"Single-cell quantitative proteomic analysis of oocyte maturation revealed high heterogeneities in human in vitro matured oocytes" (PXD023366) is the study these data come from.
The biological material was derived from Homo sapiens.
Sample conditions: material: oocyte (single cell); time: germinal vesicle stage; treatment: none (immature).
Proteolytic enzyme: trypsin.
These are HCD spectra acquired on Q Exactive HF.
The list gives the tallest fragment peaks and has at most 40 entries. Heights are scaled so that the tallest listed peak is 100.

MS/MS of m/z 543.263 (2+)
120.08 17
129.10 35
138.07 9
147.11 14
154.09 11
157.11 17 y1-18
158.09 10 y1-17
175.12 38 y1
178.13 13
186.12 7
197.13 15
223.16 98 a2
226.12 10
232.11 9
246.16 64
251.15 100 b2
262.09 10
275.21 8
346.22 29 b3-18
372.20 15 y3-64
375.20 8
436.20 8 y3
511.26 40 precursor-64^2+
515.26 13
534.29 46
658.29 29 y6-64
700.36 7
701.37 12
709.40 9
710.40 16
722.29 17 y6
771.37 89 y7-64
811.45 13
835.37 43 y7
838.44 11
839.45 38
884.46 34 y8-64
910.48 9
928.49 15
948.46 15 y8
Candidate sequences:
* HLLNGDNM[Oxidation]R	very strong, 99%
PTMs: oxidation on M8
Molecular formula: C43H72N16O15S
Calculated monoisotopic mass: 1084.5084 Da
Cleavages seen: 5 of 8
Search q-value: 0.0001
Taxon: Homo sapiens
Measured neutral mass: 1084.511 Da